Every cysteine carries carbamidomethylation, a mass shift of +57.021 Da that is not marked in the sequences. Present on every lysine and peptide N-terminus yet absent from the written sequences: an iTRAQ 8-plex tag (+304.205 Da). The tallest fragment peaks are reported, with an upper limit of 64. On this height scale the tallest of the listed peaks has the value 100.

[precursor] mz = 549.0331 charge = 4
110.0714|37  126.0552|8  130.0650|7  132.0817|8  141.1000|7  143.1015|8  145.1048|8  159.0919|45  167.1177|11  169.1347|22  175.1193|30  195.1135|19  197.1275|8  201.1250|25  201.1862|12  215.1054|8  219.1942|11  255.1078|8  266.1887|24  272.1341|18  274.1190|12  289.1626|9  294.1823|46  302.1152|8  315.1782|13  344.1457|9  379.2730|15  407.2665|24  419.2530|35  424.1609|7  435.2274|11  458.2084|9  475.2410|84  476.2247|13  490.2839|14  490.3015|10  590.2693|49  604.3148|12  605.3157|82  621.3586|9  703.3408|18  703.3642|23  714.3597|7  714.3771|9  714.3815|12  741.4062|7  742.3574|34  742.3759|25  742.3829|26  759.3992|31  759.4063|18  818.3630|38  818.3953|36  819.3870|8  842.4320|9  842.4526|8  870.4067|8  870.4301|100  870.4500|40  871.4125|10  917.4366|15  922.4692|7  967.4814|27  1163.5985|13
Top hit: NAN(+0.98)HQPPVLVDLDWNR (99%)
Modified residues: deamidation on N3
Calculated monoisotopic mass: 2192.1281 Da
Error: -11.3 ppm
Intensity explained: 55%
Cleavages seen: 14 of 15
Fragment assignments: H immonium (110.0714), W immonium (159.0919), int(PP-CO) (167.1177), y1+ (175.1193), int(PP) (195.1135), int(PV) (197.1275), y2-NH3+ (272.1341), y2+ (289.1626), int(DLD) (344.1457), b1+ (419.2530), y3-NH3+ (458.2084), y3+ (475.2410), b2+ (490.2839), y4+ (590.2693), b3+ (605.3157), int(PPVLVD) (621.3586), y5+ (703.3408), a4+ (714.3771), b4+ (742.3759), y6+ (818.3630), a5+ (842.4320), b5+ (870.4301), y7+ (917.4366), b6+ (967.4814), b8+ (1163.5985)

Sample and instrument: Sample from Arachis hypogaea. Experimental condition: run type: fraction series; material: shell; extract: high-pH reversed-phase peptide fraction; itraq channels: mixed treatment conditions. Enzyme: trypsin. The instrument in this experiment was TripleTOF 5600.